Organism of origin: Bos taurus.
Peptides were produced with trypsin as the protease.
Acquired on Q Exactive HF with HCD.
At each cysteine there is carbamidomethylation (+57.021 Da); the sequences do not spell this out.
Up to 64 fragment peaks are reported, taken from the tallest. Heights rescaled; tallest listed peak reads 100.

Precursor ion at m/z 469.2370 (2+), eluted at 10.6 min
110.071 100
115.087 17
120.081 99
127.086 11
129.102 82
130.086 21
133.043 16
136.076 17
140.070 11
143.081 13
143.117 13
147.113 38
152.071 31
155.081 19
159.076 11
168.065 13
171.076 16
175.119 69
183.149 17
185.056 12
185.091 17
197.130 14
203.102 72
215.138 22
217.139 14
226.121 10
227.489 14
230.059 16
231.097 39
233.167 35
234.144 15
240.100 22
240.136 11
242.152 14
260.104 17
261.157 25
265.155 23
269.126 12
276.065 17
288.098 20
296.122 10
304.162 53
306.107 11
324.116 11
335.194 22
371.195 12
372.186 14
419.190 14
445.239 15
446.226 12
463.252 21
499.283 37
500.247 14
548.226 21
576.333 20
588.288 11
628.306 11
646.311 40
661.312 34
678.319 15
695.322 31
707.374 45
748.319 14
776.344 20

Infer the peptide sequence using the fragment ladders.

Precursor m/z = 469.2370, charge = 2+, neutral mass = 936.459 Da.

y fragments, read from the C-terminus, starting with one water and one proton (19.018):
y1 147.113: +128.095 = K
y2 234.144: +87.031 = S
y3 335.194: +101.050 = T
y4 463.252: +128.058 = Q
y5 576.333: +113.081 = L/I
y6 707.374: +131.041 = M
End of the y ladder to MH+: 230.09 = a gap that could be E + T, or M + V

That gives {230.09}MLQTSK; these steps do not settle the rest. Any L could be I.

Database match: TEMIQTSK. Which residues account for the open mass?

230.09: TE, 230.090 by calculation
The peptide's calculated mass is 936.459 Da.

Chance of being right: 99%
Matched peaks: 129.102 = y1-H2O, 130.086 = y1-NH3, 147.113 = y1, 203.102 = a2, 231.097 = b2, 234.144 = y2, 335.194 = y3, 445.239 = y4-H2O, 446.226 = y4-NH3, 463.252 = y4, 576.333 = y5, 707.374 = y6